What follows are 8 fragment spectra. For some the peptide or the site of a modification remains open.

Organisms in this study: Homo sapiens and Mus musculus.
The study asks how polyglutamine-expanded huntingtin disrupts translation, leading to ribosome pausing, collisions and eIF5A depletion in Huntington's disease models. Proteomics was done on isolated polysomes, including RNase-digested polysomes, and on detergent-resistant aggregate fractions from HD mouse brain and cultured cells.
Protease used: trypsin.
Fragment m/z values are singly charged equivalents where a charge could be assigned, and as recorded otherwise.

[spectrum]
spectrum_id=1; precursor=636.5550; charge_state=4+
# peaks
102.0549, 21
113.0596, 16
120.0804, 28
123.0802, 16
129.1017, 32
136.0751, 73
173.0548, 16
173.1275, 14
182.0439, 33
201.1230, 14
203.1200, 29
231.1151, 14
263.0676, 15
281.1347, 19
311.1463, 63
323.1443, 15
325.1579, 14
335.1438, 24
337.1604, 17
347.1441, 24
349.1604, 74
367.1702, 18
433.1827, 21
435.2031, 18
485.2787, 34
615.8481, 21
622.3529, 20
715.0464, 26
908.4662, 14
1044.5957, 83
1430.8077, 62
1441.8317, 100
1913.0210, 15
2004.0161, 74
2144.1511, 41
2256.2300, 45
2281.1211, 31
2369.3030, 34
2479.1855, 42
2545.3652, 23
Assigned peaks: 367.1702 is y4, 908.4662 is y17(2+), 2004.0161 is y19 +ST, 2281.1211 is y22 +GGY, 263.0676 is b2 +DM(ox), 349.1604 is y4-18, 120.0804 is imm F, 136.0751 is imm Y
Leading candidate: DM(ox)GGYSTTTDFIKSVIGHLHPHGG 0.60; or another sequence or form 0.40
Measured neutral mass: 2542.191 Da

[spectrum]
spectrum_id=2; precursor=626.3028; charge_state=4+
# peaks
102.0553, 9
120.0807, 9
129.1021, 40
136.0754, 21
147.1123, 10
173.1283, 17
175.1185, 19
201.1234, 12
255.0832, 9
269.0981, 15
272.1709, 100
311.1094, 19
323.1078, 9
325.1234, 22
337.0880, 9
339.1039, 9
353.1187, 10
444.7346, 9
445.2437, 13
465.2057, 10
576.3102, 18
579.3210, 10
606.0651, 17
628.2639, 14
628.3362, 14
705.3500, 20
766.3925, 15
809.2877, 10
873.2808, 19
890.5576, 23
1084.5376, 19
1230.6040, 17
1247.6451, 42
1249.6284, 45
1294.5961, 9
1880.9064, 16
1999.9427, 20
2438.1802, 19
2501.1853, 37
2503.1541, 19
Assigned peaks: 175.1185 is y1 +R, 445.2437 is y8(2+), 1999.9427 is y21, 576.3102 is b5-64, 102.0553 is imm E
Leading candidate: LM(ox)ELHGEGGSSGKAAGDETGAKVER 0.60; or another sequence or form 0.40
Measured neutral mass: 2501.182 Da

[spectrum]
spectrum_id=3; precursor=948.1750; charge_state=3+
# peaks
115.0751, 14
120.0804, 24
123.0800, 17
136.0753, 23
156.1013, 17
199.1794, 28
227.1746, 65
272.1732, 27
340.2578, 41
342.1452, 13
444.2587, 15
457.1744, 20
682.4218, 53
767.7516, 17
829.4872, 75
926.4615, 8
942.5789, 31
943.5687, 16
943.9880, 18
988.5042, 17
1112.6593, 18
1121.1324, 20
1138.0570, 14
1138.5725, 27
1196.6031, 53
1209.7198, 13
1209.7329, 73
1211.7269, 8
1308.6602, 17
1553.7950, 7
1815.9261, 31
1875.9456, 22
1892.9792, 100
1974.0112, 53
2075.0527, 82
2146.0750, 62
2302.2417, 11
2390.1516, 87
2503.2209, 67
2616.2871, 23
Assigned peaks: 1815.9261 is y17, 943.9880 is y18(2+) +A, 1974.0112 is y19 +S, 2075.0527 is y20 +T, 2146.0750 is y21 +A, 1138.0570 is y22(2+) +E, 2390.1516 is y23 +D, 2503.2209 is y24 +L, 2616.2871 is y25 +L, 1308.6602 is y25(2+), 227.1746 is b2 +IL, 340.2578 is b3 +L, 199.1794 is a2
Leading candidate: ILLLDEATSALDTESEAVVQAALDKAR 0.90
Precursor error: +2.1 ppm
Share of listed intensity explained: 44%
Bond coverage: 9 of 26
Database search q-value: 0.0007
Measured neutral mass: 2841.503 Da

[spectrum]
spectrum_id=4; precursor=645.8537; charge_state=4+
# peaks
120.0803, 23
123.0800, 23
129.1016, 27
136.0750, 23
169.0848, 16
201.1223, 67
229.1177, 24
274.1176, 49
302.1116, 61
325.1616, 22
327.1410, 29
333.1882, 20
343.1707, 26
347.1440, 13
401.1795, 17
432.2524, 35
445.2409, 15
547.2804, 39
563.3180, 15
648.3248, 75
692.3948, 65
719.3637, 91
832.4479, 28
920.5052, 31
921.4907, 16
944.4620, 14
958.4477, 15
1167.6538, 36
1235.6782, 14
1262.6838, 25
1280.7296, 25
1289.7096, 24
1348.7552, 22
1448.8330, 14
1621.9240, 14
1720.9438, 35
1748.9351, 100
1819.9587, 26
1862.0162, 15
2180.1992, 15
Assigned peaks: 333.1882 is y3 +ASR, 432.2524 is y4 +V, 547.2804 is y5 +D, 648.3248 is y6 +T, 719.3637 is y7 +A, 832.4479 is y8 +I, 2180.1992 is y20, 302.1116 is b2 +DW, 401.1795 is b3 +V, 1748.9351 is b15, 1862.0162 is b16 +I, 274.1176 is a2, 1720.9438 is a15, 120.0803 is imm F
Leading candidate: DWVLNEFKHGKAPILIATDVASR 0.90
Precursor error: -0.1 ppm
Share of listed intensity explained: 48%
Bond coverage: 8 of 22
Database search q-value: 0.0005
Measured neutral mass: 2579.386 Da

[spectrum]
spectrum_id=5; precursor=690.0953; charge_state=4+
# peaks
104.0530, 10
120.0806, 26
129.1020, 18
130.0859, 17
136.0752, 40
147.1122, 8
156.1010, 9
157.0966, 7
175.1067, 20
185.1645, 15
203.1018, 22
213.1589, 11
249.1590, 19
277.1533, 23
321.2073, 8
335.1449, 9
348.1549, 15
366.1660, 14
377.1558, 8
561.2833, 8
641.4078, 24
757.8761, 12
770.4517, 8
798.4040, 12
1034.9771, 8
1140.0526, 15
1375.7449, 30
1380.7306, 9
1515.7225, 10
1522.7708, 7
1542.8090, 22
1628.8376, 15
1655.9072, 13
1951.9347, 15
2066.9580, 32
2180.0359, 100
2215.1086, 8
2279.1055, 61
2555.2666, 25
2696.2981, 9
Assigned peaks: 147.1122 is y1 +K, 641.4078 is y5, 321.2073 is y5(2+), 770.4517 is y6 +E, 561.2833 is y9(2+) +M(ox)GF, 1951.9347 is y16, 2066.9580 is y17 +D, 2180.0359 is y18 +L, 2279.1055 is y19 +V, 1140.0526 is y19(2+), 2555.2666 is y21 +YL, 203.1018 is b2 +TT, 366.1660 is b3 +Y, 129.1020 is y1-18, 130.0859 is y1-17, 2215.1086 is y19-64, 348.1549 is b3-18, 175.1067 is a2, 185.1645 is internal-LV-28, 213.1589 is internal-LV, 249.1590 is internal-YL-28, 277.1533 is internal-YL, 104.0530 is imm M, 120.0806 is imm F, 136.0752 is imm Y
Leading candidate: TTYLVLDEADRMLDM(ox)GFEPQIRK 0.85; or TTYLVLDEADRM(ox)LDMGFEPQIRK 0.05
Precursor error: +0.3 ppm
Share of listed intensity explained: 75%
Bond coverage: 10 of 22
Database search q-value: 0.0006
Measured neutral mass: 2756.352 Da

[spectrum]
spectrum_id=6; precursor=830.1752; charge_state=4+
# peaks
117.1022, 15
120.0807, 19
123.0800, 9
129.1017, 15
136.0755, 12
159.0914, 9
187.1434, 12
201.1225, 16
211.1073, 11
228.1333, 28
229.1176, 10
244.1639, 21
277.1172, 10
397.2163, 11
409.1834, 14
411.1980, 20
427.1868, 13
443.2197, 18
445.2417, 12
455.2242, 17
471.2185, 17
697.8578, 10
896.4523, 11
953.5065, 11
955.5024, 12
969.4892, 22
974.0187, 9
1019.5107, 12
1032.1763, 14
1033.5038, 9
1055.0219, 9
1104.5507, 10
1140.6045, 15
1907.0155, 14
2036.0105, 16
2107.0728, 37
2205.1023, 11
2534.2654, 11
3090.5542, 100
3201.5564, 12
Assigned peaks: 244.1639 is y2 +PK, 2036.0105 is y18, 2107.0728 is y19 +A, 2534.2654 is y23, 3090.5542 is y29, 228.1333 is b2 +VQ, 129.1017 is y1-18, 896.4523 is y15-17(2+), 3201.5564 is y30-17, 211.1073 is b2-17, 277.1172 is internal-FE, 120.0807 is imm F, 136.0755 is imm Y
Leading candidate: VQGGALEESQLVAGVAFKKTFSYAGFEMQPK 0.60; or another sequence or form 0.40
Measured neutral mass: 3316.672 Da

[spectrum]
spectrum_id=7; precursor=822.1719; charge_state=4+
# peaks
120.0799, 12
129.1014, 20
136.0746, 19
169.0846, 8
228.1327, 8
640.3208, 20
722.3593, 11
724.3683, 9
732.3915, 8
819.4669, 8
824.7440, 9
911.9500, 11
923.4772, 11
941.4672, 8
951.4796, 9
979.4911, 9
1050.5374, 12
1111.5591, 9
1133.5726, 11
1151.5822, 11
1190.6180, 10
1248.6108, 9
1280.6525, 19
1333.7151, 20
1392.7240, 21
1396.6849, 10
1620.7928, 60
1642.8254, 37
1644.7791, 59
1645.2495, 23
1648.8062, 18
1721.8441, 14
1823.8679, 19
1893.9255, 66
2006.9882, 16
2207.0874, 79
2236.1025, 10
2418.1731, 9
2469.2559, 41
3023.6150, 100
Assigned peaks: 1248.6108 is y11, 1620.7928 is y14 +PQF, 1721.8441 is y15 +T, 911.9500 is y16(2+) +T, 1893.9255 is y17 +A, 2006.9882 is y18 +I, 2236.1025 is y20 +TQ, 951.4796 is b9, 1050.5374 is b10 +V, 1151.5822 is b11 +T, 640.3208 is b12(2+) +Q, 1392.7240 is b13 +I, 732.3915 is b14(2+) +A, 129.1014 is y1-18, 1280.6525 is y23-18(2+), 1133.5726 is b11-18, 1648.8062 is b16-17, 923.4772 is a9, 120.0799 is imm F
Leading candidate: GTLKGHNGWVTQIATTPQFPDM(ox)ILSASRDK 0.90
Precursor error: -0.8 ppm
Share of listed intensity explained: 42%
Bond coverage: 9 of 29
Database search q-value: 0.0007
Measured neutral mass: 3284.658 Da

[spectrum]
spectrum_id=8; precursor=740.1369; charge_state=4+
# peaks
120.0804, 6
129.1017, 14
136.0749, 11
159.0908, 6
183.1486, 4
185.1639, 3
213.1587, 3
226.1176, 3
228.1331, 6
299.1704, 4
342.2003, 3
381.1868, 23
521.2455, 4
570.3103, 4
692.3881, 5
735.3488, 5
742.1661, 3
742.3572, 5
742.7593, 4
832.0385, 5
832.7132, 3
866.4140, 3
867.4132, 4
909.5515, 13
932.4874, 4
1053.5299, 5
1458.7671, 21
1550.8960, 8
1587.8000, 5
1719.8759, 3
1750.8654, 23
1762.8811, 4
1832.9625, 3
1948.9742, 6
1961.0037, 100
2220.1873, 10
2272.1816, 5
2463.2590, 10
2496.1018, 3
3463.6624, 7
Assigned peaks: 1458.7671 is y13, 1587.8000 is y14 +E, 1750.8654 is y15 +Y, 932.4874 is y16(2+) +I, 1961.0037 is y17 +P, 2272.1816 is y20 +PTL, 228.1331 is b2 +IN, 299.1704 is b3 +A, 129.1017 is y1-18, 867.4132 is y15-17(2+), 866.4140 is b8-18, 1053.5299 is b19-17(2+), 136.0749 is imm Y, 159.0908 is imm W
Leading candidate: INAWNSPTLPIYEPGLKEVVESC(cam)RGK 0.90
Precursor error: +2.3 ppm
Share of listed intensity explained: 58%
Bond coverage: 8 of 25
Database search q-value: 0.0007
Measured neutral mass: 2956.518 Da